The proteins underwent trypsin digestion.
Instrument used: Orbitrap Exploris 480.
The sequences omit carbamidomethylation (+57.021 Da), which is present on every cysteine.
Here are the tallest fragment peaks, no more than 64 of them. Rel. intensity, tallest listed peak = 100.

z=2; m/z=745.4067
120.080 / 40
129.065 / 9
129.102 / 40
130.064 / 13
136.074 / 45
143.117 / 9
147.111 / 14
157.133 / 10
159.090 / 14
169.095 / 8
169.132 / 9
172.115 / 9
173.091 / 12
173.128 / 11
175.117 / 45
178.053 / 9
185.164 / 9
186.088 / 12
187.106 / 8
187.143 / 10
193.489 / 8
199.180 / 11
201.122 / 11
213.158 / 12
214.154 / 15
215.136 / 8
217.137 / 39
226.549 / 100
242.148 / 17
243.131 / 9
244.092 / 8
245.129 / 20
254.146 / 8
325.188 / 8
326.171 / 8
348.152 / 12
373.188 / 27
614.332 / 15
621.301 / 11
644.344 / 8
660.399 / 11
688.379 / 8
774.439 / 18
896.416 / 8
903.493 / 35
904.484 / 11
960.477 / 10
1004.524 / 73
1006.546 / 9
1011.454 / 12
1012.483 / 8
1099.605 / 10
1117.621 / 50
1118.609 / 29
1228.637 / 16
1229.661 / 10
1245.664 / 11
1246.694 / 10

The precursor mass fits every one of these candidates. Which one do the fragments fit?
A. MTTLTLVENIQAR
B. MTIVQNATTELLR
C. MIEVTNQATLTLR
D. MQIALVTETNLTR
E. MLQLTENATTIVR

MLQLTENATTIVR, option E.

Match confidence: 0.99
Peaks accounted for:
ion	m/z
y1	175.117
a2	217.137
b2	245.129
b3	373.188
y11-H2O^2+	614.332
y6	660.399
y7	774.439
y8	903.493
y9	1004.524
y10-H2O	1099.605
y10	1117.621
y11-NH3	1228.637
y11	1245.664